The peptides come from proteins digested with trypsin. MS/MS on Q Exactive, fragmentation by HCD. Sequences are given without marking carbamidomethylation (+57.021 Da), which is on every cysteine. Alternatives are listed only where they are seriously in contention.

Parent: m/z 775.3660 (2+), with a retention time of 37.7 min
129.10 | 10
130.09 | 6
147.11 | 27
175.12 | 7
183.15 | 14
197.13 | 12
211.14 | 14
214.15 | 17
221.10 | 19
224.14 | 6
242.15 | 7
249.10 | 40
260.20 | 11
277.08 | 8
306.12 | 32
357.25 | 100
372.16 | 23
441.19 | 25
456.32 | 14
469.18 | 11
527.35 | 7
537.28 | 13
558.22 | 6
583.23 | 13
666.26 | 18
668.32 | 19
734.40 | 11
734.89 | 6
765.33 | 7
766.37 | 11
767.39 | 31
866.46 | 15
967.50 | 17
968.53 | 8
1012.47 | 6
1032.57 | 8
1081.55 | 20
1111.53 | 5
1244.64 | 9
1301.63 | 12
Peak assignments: [(175.12, "y1 +R"), (537.28, "y5"), (668.32, "y6 +M"), (767.39, "y7 +V"), (866.46, "y8 +V"), (967.50, "y9 +T"), (1081.55, "y10 +N"), (1301.63, "y12 +GY"), (249.10, "b2 +(-17.03)-QH"), (306.12, "b3 +G"), (469.18, "b4 +Y"), (583.23, "b5 +N"), (666.26, "b6-H2O"), (765.33, "b7-H2O"), (221.10, "a2"), (441.19, "a4")]
Best match: (-17.03)-QHGYNTVVMGASFR 0.99
Theoretical neutral mass: 1548.7143 Da
Precursor error: +2.0 ppm
Intensity explained: 46%
Measured neutral mass: 1548.717 Da
Order not fixed by the main ion series: Q1-H2, G10-F13